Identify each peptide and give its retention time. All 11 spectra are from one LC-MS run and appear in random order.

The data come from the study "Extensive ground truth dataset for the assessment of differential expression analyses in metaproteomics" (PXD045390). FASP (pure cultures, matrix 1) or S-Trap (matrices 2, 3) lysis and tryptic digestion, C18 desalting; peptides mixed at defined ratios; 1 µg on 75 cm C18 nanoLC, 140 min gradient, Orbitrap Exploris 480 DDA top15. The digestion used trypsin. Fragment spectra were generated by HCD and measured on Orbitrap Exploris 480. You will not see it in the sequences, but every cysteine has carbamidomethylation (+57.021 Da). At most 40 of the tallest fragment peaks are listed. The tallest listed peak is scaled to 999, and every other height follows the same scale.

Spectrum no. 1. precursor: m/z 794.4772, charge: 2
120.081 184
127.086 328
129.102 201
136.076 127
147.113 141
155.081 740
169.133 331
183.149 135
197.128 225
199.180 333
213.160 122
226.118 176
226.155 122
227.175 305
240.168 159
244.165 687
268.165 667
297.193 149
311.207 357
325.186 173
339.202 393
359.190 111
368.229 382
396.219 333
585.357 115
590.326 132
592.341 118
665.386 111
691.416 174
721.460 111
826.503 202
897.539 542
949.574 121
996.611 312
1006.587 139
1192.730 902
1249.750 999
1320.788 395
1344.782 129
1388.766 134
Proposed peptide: GPLAGPVVAAAVILDPK 99%
Marked peaks: y1 = 147.113, y2 = 244.165, y3 = 359.190, y5 = 585.357, y8 = 826.503, y9 = 897.539, y10 = 996.611, y12 = 1192.730, y13 = 1249.750, y14 = 1320.788, b2 = 155.081, b3 = 268.165, b4 = 339.202, b5 = 396.219, b7 = 592.341, b8 = 691.416, b15 = 1344.782, y1-H2O = 129.102, y2-H2O = 226.155, a2 = 127.086, a3 = 240.168, a4 = 311.207, a5 = 368.229, internal-PV-CO = 169.133, internal-PV = 197.128, internal-IL-CO = 199.180, internal-VI = 213.160, internal-AGP = 226.118, internal-IL = 227.175, internal-AGPV = 325.186
RT (min): 119.4

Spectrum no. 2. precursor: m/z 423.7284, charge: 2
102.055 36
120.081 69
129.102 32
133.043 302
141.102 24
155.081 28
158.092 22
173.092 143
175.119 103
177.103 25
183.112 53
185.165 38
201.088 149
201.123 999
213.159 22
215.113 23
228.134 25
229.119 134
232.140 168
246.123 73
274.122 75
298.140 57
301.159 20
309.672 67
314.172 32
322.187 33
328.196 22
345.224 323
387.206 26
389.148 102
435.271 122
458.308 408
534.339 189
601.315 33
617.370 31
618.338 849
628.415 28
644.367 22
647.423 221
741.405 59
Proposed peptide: DLCLLGR 99%
Marked peaks: y1 = 175.119, y2 = 232.140, y3 = 345.224, y4 = 458.308, y5 = 618.338, y5^2+ = 309.672, b2 = 229.119, b3 = 389.148, y1-NH3 = 158.092, y2-NH3 = 215.113, y3-NH3 = 328.196, y5-NH3 = 601.315, y5-NH3^2+ = 301.159, a2 = 201.123, internal-LC = 274.122, internal-LCL = 387.206, imm C(cam) = 133.043
Further peaks fit a co-eluting peptide: AEIVLFR/2 at m/z 424.25, with b2 = 201.088, b3 = 314.172, y2 = 322.187, y3 = 435.271, y4 = 534.339, y5 = 647.423
RT (min): 82.1

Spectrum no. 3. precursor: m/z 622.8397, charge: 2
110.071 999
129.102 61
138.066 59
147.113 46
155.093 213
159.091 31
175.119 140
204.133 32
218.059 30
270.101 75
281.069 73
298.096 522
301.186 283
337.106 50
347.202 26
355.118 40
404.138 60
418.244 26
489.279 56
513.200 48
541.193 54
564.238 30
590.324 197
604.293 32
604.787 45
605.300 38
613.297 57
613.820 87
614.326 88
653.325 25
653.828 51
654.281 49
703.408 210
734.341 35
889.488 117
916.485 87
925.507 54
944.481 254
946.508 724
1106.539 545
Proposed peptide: YREDIGPLPGK 90%
Marked peaks: y1 = 147.113, y2 = 204.133, y3 = 301.186, y9 = 925.507, b4 = 564.238, b6 = 734.341, b8 = 944.481, y1-H2O = 129.102, a8 = 916.485, precursor-H2O^2+ = 613.820, precursor-NH3^2+ = 614.326
Further peaks fit a co-eluting peptide: HCGWLTAATAR/2 at m/z 622.30, with y1 = 175.119, b2 = 298.096, y3 = 347.202, b3 = 355.118, y5 = 489.279, b4 = 541.193, y6 = 590.324, b5 = 654.281, y7 = 703.408, y8 = 889.488, y9 = 946.508, y10 = 1106.539
RT (min): 54.1

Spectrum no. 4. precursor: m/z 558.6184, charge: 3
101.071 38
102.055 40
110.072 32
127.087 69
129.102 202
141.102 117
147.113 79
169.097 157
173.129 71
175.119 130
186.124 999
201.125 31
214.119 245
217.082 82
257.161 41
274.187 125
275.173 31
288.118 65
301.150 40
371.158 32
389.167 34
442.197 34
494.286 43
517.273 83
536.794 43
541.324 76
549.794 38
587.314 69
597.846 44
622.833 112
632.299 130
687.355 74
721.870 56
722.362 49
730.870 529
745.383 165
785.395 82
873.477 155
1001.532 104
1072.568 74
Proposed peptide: NVSEATAQKIDNEVR 99%
Marked peaks: y1 = 175.119, y2 = 274.187, y4 = 517.273, y5 = 632.299, y6 = 745.383, y7 = 873.477, y8 = 1001.532, y9 = 1072.568, y9^2+ = 536.794, y10^2+ = 587.314, y11^2+ = 622.833, y12^2+ = 687.355, y13^2+ = 730.870, b2 = 214.119, b3 = 301.150, y2-NH3 = 257.161, y13-H2O^2+ = 721.870, y13-NH3^2+ = 722.362, a2 = 186.124, internal-SE = 217.082, internal-SEA = 288.118, internal-SEAT = 389.167, imm Q = 101.071, imm E = 102.055
RT (min): 49.7

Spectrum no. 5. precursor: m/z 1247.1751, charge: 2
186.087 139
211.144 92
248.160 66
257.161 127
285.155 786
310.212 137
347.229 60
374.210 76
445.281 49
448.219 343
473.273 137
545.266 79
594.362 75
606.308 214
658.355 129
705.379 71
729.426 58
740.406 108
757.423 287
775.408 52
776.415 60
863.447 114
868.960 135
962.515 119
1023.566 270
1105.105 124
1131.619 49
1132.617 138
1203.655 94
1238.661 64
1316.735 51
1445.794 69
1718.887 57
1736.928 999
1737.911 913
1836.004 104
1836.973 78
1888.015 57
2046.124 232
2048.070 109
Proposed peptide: NAVYPIVPGHEIAGIVSAVGSDVTK 99%
Marked peaks: y2 = 248.160, y3 = 347.229, y6 = 606.308, y7 = 705.379, y8 = 776.415, y9 = 863.447, y10 = 962.515, y12 = 1132.617, y13 = 1203.655, y14 = 1316.735, y15 = 1445.794, y18 = 1736.928, y18^2+ = 868.960, y19 = 1836.004, y21 = 2046.124, y21^2+ = 1023.566, y22^2+ = 1105.105, b2 = 186.087, b3 = 285.155, b4 = 448.219, b5 = 545.266, b6 = 658.355, b7 = 757.423, b19 = 1888.015, y18-H2O = 1718.887, b7-NH3 = 740.406, a3 = 257.161, a7 = 729.426, precursor-NH3^2+ = 1238.661, internal-PI = 211.144, internal-PIV = 310.212, internal-YPI = 374.210, internal-VYPI = 473.273
RT (min): 116.1

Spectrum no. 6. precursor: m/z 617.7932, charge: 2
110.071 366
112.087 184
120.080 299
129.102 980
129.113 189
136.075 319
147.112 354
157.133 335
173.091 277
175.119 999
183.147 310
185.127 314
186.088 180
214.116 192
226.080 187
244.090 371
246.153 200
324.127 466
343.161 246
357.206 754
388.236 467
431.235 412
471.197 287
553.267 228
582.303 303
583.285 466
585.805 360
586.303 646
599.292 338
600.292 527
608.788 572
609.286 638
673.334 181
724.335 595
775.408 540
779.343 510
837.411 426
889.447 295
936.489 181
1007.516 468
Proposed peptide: VNELSGGM(ox)QQR 98%
Marked peaks: y1 = 175.119, y3 = 431.235, y7 = 779.343, b2 = 214.116, b3 = 343.161, b6 = 600.292, precursor-H2O^2+ = 608.788, precursor-NH3^2+ = 609.286, imm R-NH3 = 112.087, imm R = 129.113
RT (min): 44.9

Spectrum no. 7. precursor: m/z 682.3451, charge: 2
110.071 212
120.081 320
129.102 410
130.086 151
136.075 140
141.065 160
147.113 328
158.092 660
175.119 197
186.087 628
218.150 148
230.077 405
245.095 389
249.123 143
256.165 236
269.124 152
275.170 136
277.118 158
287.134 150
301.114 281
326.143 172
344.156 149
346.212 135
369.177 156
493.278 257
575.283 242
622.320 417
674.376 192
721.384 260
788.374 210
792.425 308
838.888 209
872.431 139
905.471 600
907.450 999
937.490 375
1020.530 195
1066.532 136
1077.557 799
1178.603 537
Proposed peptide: NATGIDAVEFAQK 99%
Marked peaks: y1 = 147.113, y2 = 275.170, y3 = 346.212, y4 = 493.278, y5 = 622.320, y6 = 721.384, y7 = 792.425, y8 = 907.450, y9 = 1020.530, y10 = 1077.557, y11 = 1178.603, b2 = 186.087, b3 = 287.134, b4 = 344.156, y1-H2O = 129.102, y1-NH3 = 130.086, b3-H2O = 269.124, b4-H2O = 326.143, a2 = 158.092, internal-EF-CO = 249.123, internal-EF = 277.118, imm F = 120.081
RT (min): 74.2

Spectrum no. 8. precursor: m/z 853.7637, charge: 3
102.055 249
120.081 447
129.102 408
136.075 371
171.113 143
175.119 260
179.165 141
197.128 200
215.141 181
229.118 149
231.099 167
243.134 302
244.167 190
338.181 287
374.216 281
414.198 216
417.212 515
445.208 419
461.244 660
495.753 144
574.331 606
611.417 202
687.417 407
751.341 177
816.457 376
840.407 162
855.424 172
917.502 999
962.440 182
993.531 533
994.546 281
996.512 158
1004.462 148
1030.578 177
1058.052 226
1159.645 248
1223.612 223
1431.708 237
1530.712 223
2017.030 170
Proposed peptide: (pyro)-QGYLESSNVDPVKEITELISAQR 90%
Marked peaks: y1 = 175.119, y3 = 374.216, y4 = 461.244, y5 = 574.331, y6 = 687.417, y7 = 816.457, y8 = 917.502, y9 = 1030.578, y10 = 1159.645, y18^2+ = 993.531, y19^2+ = 1058.052, b4 = 445.208, a4 = 417.212, internal-PV = 197.128, internal-IT = 215.141, internal-TE = 231.099, internal-LE = 243.134, imm E = 102.055, imm Y = 136.075
RT (min): 128.8

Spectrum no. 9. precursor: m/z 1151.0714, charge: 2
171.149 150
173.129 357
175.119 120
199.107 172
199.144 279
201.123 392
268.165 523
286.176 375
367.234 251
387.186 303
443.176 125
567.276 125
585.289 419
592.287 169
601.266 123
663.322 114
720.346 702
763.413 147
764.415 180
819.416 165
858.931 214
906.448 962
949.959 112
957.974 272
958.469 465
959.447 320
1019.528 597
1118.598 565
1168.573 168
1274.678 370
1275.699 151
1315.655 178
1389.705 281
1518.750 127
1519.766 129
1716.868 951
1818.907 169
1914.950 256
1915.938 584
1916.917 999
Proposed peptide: TVADPTPTEDGVVISVGASGLCR 99%
Marked peaks: y1 = 175.119, y5 = 592.287, y6 = 663.322, y7 = 720.346, y8 = 819.416, y9 = 906.448, y10 = 1019.528, y11 = 1118.598, y13 = 1274.678, y14 = 1389.705, y15 = 1518.750, y17 = 1716.868, y17^2+ = 858.931, y19 = 1914.950, y19^2+ = 957.974, b2 = 201.123, b4 = 387.186, b6 = 585.289, b6-H2O = 567.276, a2 = 173.129, internal-VV-CO = 171.149, internal-PT = 199.107, internal-VV = 199.144, internal-PTED = 443.176, y19^2+ isotope = 958.469, y15 isotope = 1519.766
RT (min): 101.1

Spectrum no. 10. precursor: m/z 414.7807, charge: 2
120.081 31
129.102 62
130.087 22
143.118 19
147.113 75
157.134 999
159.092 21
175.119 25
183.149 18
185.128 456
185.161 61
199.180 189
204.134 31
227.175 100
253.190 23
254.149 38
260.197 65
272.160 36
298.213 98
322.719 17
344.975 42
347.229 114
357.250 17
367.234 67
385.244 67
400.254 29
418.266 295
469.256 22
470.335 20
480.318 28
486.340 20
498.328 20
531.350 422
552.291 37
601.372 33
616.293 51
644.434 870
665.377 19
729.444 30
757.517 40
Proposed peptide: ALLIASLK 98%
Marked peaks: y1 = 147.113, y2 = 260.197, y3 = 347.229, y4 = 418.266, y5 = 531.350, y6 = 644.434, y6^2+ = 322.719, y7 = 757.517, b2 = 185.128, b3 = 298.213, y1-H2O = 129.102, y1-NH3 = 130.087, y4-H2O = 400.254, a2 = 157.134, internal-LL-CO = 199.180, internal-LL = 227.175, internal-IAS-H2O = 254.149, internal-IAS = 272.160, internal-LIAS = 385.244
RT (min): 81.4

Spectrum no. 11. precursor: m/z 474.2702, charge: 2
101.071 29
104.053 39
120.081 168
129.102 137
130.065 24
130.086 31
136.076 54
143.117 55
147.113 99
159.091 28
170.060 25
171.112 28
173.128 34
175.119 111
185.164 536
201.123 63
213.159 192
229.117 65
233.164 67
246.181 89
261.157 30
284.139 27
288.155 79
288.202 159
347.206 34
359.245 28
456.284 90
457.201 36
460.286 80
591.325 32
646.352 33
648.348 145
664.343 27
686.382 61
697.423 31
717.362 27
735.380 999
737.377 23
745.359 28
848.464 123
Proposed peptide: VLSGMLTAR 99%
Marked peaks: y1 = 175.119, y3 = 347.206, y4 = 460.286, y5 = 591.325, y6 = 648.348, y7 = 735.380, y8 = 848.464, b2 = 213.159, a2 = 185.164, internal-LS-CO = 173.128, internal-LS = 201.123, imm M = 104.053
RT (min): 64.5